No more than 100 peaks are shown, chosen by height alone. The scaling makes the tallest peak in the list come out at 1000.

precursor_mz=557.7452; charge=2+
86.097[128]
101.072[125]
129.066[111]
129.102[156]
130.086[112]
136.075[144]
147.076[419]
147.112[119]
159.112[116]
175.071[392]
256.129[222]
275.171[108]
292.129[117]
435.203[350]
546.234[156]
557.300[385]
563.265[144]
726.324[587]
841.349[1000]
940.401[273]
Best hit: SSVDYQC(+57.02)QK
Probability correct: 99%
Not ruled out: none
PTMs: carbamidomethylation on C7
Formula: C45H71N13O18S
Error: -0.2 ppm
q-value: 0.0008
Termini: one end was not made by the enzyme
Order not fixed by the main ion series: none
Annotation: immonium Q (101.072) | y1-H2O (129.102) | y1-NH3 (130.086) | immonium Y (136.075) | a2 (147.076) | y1 (147.112) | b2 (175.071) | b3-H2O (256.129) | y2 (275.171) | YQ internal (292.129) | y3 (435.203) | y4-NH3 (546.234) | y4 (563.265) | y5 (726.324) | y6 (841.349)

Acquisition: The protease here was trypsin. The mass spectrometer used for acquisition was Q Exactive Plus.